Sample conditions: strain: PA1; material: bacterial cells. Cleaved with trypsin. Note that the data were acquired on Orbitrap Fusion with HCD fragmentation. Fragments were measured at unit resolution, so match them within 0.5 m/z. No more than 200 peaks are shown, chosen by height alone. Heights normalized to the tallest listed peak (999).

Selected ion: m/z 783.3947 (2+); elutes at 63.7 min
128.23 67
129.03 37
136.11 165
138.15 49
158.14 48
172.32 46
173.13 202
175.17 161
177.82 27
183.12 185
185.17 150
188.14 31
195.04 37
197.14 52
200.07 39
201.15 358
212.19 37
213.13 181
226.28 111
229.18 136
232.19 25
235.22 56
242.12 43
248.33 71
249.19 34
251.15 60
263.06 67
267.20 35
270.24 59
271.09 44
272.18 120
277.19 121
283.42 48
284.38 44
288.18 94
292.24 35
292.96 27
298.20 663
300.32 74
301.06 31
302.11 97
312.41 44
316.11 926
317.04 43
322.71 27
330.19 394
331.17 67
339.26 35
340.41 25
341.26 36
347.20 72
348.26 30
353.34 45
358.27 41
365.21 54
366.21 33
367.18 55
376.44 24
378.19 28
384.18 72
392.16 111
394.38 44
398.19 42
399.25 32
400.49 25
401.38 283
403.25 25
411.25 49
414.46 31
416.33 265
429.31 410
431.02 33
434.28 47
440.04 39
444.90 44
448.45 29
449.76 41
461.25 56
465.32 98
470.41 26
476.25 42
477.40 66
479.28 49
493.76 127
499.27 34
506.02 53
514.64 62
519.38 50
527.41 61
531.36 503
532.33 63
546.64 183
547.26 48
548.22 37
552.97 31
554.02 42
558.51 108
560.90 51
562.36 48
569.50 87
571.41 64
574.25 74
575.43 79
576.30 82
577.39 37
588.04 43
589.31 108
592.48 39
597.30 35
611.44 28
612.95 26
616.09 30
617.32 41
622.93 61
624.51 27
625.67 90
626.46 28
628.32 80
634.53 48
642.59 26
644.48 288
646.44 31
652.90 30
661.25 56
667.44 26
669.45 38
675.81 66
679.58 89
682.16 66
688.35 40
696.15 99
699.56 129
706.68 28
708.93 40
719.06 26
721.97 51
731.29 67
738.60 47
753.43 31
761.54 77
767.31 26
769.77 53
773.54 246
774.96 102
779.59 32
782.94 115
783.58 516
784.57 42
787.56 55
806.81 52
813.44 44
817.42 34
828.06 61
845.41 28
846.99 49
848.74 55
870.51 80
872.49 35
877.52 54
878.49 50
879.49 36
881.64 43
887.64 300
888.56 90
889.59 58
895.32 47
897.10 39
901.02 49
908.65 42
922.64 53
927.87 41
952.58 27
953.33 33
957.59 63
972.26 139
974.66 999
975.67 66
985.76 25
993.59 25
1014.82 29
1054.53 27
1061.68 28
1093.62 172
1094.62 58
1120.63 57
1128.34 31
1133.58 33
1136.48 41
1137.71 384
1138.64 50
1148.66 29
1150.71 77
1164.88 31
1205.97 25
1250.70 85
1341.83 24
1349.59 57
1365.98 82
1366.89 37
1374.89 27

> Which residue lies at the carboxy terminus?
Residue: arginine (R).

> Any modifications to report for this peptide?
Negative.

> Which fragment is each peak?
175.17 (y1 +R), 416.33 (y3 +QL), 531.36 (y4 +D), 644.48 (y5 +I), 773.54 (y6 +E), 887.64 (y7 +N), 974.66 (y8 +S), 1137.71 (y9 +Y), 569.50 (y9^2), 1250.70 (y10 +L), 201.15 (b2 +VT), 316.11 (b3 +D), 429.31 (b4 +L), 158.14 (y1-17), 270.24 (y2-18), 870.51 (y7-17), 1120.63 (y9-17), 183.12 (b2-18), 298.20 (b3-18), 411.25 (b4-18), 1133.58 (b10-17), 173.13 (a2), 401.38 (a4), 288.18 (a3 or y2), 136.11 (imm. Y), 532.33 (y4+i), 888.56 (y7+i), 975.67 (y8+i), 1138.64 (y9+i)

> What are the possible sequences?
VTDLYSNEIDQLR (0.99)

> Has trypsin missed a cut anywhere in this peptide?
No missed cleavages.

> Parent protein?
Cyclic nucleotide-binding domain-containing protein (eshA, A0A1P8QJB3), residues 255 to 267.